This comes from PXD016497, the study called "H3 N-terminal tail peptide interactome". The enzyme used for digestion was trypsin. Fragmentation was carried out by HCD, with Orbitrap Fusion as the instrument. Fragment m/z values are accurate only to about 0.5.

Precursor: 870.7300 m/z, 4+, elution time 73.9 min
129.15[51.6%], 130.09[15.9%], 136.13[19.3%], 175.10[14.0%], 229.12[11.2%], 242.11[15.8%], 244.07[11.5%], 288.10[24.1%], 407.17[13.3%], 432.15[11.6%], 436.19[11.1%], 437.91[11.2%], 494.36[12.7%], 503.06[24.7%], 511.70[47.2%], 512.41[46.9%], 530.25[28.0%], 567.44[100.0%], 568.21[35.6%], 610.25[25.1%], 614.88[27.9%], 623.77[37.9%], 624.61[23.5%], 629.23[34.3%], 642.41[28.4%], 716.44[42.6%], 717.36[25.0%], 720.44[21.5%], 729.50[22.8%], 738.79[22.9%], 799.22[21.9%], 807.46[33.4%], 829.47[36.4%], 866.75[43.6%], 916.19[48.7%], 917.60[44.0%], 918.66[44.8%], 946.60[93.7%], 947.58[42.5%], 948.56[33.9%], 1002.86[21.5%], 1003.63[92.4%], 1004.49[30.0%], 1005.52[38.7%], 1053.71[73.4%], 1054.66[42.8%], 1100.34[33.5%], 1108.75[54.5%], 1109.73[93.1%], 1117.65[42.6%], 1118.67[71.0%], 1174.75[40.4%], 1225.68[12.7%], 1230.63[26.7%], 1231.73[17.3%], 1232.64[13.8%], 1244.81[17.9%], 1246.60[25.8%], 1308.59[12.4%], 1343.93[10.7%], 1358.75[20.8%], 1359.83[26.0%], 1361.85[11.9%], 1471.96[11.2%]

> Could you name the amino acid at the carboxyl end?
The residue is arginine (R).

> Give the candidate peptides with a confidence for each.
  LKELHVGNNQIQTLGPEHLQNLSSLSVLELR | 99%

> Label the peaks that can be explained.
175.10 y1
242.11 b2
288.10 y2
530.25 y4
567.44 b10++
623.77 b11++
629.23 y5
716.44 y6
717.36 y6 M+1
720.44 b6
738.79 b13++
829.47 y7
946.60 y17++
1002.86 y18++
1003.63 y9
1004.49 y9 M+1
1005.52 b9
1053.71 y19++
1117.65 y20++
1230.63 y11
1231.73 y11 M+1
1246.60 b11
1358.75 y12
1471.96 y13

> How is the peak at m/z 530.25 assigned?
Assignment for m/z 530.25: y4, i.e. the last 4 residues (LELR), charge 1+.

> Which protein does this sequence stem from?
Leucine-rich repeat-containing protein 40 (lrrc40, Q6GPJ5), residues 267 to 297.

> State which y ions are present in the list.
y1, y2, y4, y5, y6, y7, y9, y11, y12, y13, y17, y18, y19 and y20.

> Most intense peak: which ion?
Assignment for m/z 567.44: b10++, i.e. the first 10 residues (LKELHVGNNQ), charge 2+.